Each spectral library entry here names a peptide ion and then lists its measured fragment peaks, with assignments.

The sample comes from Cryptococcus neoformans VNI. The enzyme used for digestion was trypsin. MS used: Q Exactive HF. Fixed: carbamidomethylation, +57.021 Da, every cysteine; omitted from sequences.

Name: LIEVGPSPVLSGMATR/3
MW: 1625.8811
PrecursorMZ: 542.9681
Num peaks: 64
60.045 4 immonium S
70.066 47 immonium P
72.081 13 immonium V
86.097 100 immonium L/I
88.040 1
104.053 5 immonium M
116.071 5
120.081 2
145.061 2 internal SG
147.113 1
155.081 2 internal GP
157.097 2 internal VG
167.082 1 internal PS-H2O
169.133 9 internal PV-CO
173.056 2
173.128 4 internal LS-CO
175.119 3 y1
183.113 2 internal LS-H2O
185.092 2 internal PS
185.165 10 internal VL-CO
197.128 5 internal PV
199.180 34 a2
201.123 8 internal LS
213.160 10 internal VL
215.139 2 internal IE-CO
224.103 1 internal GPS-H2O
227.175 18 b2
229.118 3 internal EV
242.113 3 internal GPS
243.134 3 internal IE
276.166 3 y2
284.196 3
288.082 3
304.058 2
310.212 2 internal PVL
311.652 1 y6++
323.171 2
339.695 2
341.182 1 internal VGPS
347.203 7 y3
356.218 9 b3
368.195 2 y7++
381.213 3 internal PSPV
383.265 4
388.221 2
438.234 3
455.286 4 b4
466.255 4 y9++
478.243 6 y4
512.307 4 b5
518.294 2
535.265 23 y5
551.319 2
586.808 2 y12++
589.330 3
591.324 10
622.297 36 y6
660.367 3
666.344 2
678.382 5 b7-H2O
696.392 5 b7
735.380 13 y7
761.429 3
892.515 2 b9
P(correct): 0.99

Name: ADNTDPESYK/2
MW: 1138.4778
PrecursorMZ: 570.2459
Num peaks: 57
50.914 3
53.648 4
55.403 4
64.315 4
68.437 4
68.577 3
86.097 5
87.056 50 immonium N
88.040 9 immonium D
107.166 4
125.737 4
129.103 9 y1-H2O
130.086 6 y1-NH3
141.066 18
147.113 21 y1
159.077 42 a2
171.077 6
180.549 4
186.087 4
187.071 70 b2
188.103 11 internal NT-CO
197.091 3
216.098 24 internal NT
230.077 12 internal DN
263.168 3
301.114 20 b3
310.176 11 y2
313.115 5 internal DNT-H2O
331.124 8 internal DNT
338.145 4
339.129 6
357.140 7
367.126 3
374.168 5 a4
384.151 12 b4-H2O
397.208 24 y3
400.458 3
402.162 16 b4
446.156 4
468.209 17 y8-H2O++
468.701 10 y8-NH3++
477.214 5 y8++
482.151 5
499.179 10 b5-H2O
500.164 9 b5-NH3
517.190 11 b5
525.724 7 y9-H2O++
528.028 3
552.729 11
561.240 5 precursor-H2O++
561.733 8 precursor-NH3++
623.303 100 y5
665.280 4
714.791 6
738.331 21 y6
793.282 4
839.379 9 y7
P(correct): 0.99

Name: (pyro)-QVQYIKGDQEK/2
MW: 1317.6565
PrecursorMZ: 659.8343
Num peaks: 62
56.092 9
57.902 9
62.555 8
68.751 8
70.066 30
72.081 49 immonium V
76.941 8
84.045 15 a1
84.081 19 immonium K-NH3
86.097 87 immonium L/I
100.670 9
101.071 35 immonium Q
102.055 8 immonium E
102.460 8
105.965 9
116.071 12
120.081 13
124.727 8
126.396 8
129.102 52 y1-H2O
130.086 13 y1-NH3
136.076 18 immonium Y
147.113 79 y1
157.134 15
159.077 13
175.119 24
185.128 12
198.721 9
201.124 12
211.108 14 b2
213.087 19
235.074 15
239.365 8
258.091 14
274.138 39
276.156 11 y2
337.955 9
338.183 10
339.166 100 b3
346.125 29
368.237 10
373.154 19
387.187 17 y3-NH3
391.216 9
404.214 23 y3
420.154 12
432.209 34
432.258 17
433.213 36
490.757 12 y8++
502.229 67 b4
514.763 16
554.336 18
558.252 13 y5-H2O
576.261 52 y5
615.311 25 b5
616.325 11
641.344 11
651.828 10
704.358 52 y6
715.069 14
817.438 12 y7
P(correct): 0.99

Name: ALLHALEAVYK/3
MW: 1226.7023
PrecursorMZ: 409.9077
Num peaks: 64
70.066 17
72.081 17 immonium V
74.061 4 y1++
84.045 4 immonium E-H2O
84.081 6 immonium K-NH3
86.097 100 immonium L/I
102.055 9 immonium E
110.072 17 immonium H
120.081 4
129.102 15 y1-H2O
130.086 8 y1-NH3
133.061 3
136.076 17 immonium Y
143.118 3 internal AV-CO
147.113 19 y1
157.133 88 a2
166.061 12
171.113 2 internal AV
178.134 2
185.128 22 b2
185.165 2
187.144 2
199.180 6 internal LL-CO
209.103 4 internal HA
211.144 2
213.087 6
223.155 8 internal LH-CO
227.175 2 internal LL
230.113 9
234.123 10
235.144 2
251.150 35 internal LH
292.165 3 y2-H2O
296.202 6
300.156 2 internal EAV
310.176 25 y2
322.187 9 internal LHA
364.234 5 internal LLH
374.207 2
385.208 2 internal ALEA
407.275 3 a4
435.270 6 b4
465.755 15 y8++
480.281 13 y4
484.277 2
487.291 2
506.309 6 b5
513.293 1 y9-H2O++
522.297 11 y9++
533.284 2
564.314 3
570.331 2 y10-NH3++
578.838 4 y10++
588.340 2
591.314 2 y5-H2O
609.323 6 y5
619.393 3 b6
621.333 2
635.352 3
712.167 2
722.406 4 y6
734.420 2
748.435 3 b7
793.444 11 y7
P(correct): 0.99

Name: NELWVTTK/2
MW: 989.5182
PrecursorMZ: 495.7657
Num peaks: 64
56.050 3
70.066 20
72.081 28 immonium V
74.061 4 immonium T
84.045 5 immonium E-H2O
84.081 8 immonium K-NH3
86.097 100 immonium L/I
87.056 8 a1
88.040 10
101.071 4
102.055 9 immonium E
104.053 4
110.071 8
116.071 5
120.081 9
129.102 15 y1-H2O
130.086 5 y1-NH3
133.043 3
136.076 13
141.102 3
143.118 5
147.113 13 y1
157.133 6
159.076 3
159.091 6 immonium W
171.112 3
173.128 4 internal VT-CO
175.118 3
177.102 4
185.055 2
185.128 6
185.165 27
187.108 3
197.128 6
199.071 5
199.180 4
201.123 3 internal VT
212.585 21
213.159 9
215.139 7
216.098 17 a2
225.123 3
226.082 8 b2-H2O
229.154 8
244.092 23 b2
248.160 4 y2
257.149 5
272.171 5
312.155 2
343.105 3
349.207 11 y3
357.176 9 b3
367.233 2
448.276 7 y4
478.263 3
478.739 3
529.289 4
530.290 6
577.282 5
619.323 3
634.355 13 y5
732.404 4
747.441 10 y6
778.363 5
P(correct): 0.99

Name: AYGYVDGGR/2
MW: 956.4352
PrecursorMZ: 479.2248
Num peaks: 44
50.720 4
60.457 5
68.853 5
70.066 30
72.081 23 immonium V
74.061 9
75.368 6
82.798 5
84.045 6
86.097 31
87.056 6
101.071 6
102.055 9
119.176 5
127.189 5
127.370 5
129.102 17
136.076 52 immonium Y
145.717 5
147.113 7
159.092 15
162.116 5
165.831 5
170.060 13
184.260 5
187.087 8
193.098 7
207.113 100 a2
213.151 89
213.164 23
235.107 21 b2
262.150 6
289.161 16 y3
292.129 17 b3
304.059 12
371.119 9
404.188 15 y4
427.197 7
503.257 24 y5
543.442 8
603.349 6
666.321 8 y6
723.340 39 y7
763.712 6
P(correct): 0.99